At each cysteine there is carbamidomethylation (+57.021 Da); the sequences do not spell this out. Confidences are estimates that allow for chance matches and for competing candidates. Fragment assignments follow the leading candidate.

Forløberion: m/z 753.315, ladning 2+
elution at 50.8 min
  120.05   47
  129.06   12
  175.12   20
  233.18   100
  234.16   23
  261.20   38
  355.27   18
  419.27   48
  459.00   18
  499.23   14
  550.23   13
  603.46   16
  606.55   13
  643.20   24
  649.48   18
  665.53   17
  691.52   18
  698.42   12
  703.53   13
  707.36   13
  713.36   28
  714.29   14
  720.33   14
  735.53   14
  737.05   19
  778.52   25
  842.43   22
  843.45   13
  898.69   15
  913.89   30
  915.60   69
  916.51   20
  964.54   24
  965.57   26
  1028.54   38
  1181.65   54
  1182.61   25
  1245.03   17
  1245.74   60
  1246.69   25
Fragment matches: 175.12 = y1, 419.27 = y3, 550.23 = y4, 713.36 = y5, 842.43 = y6, 1028.54 = y8, 1245.74 = y10, 261.20 = b2, 233.18 = a2, 714.29 = y5 13C, 843.45 = y6 13C, 1246.69 = y10 13C
ID: FIGCGEEYMPM[+15.9949]R 95%
Theoretical neutral mass: 1504.6149 Da
Share of listed intensity explained: 40%
Backbone bonds with an ion: 7 of 11
Protein match: GAP40 protein (GAP40, A0A125YP06)
Protein positions: 140-151
Taxon: Toxoplasma gondii
Residues the ladder does not order: F1-I2, G3-C4, G5-E6, P10-M11

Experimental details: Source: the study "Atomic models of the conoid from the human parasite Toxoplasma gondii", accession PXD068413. The sample is from Toxoplasma gondii. The peptides come from proteins digested with trypsin. The instrument in this experiment was Orbitrap Eclipse. Fragment tolerance: 0.5 m/z.